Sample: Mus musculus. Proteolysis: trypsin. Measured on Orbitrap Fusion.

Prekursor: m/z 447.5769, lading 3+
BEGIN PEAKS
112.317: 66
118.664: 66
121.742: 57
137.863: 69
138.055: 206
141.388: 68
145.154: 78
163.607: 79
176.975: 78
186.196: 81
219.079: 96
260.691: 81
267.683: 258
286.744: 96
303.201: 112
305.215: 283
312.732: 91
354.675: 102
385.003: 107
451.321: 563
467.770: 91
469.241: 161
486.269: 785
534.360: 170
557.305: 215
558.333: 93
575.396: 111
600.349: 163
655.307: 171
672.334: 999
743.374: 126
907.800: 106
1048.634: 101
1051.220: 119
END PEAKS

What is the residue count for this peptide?
The peptide has 9 residues.

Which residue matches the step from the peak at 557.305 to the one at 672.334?
Observed difference: 115.029. Matching residue: aspartate (D). Residue mass: 115.027.

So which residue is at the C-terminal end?
Lysine, written K.

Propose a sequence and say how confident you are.
1. RLTDADAM(ox)K(tmtpro) (high)

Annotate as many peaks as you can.
451.321 (y1+), 486.269 (b4+), 557.305 (b5+), 672.334 (b6+), 743.374 (b7+), 534.360 (y2-CH4SO+), 469.241 (b4-NH3+), 655.307 (b6-NH3+), 219.079 (int(AM(ox))), 305.215 (whole tag)

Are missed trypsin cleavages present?
1 missed, following R1.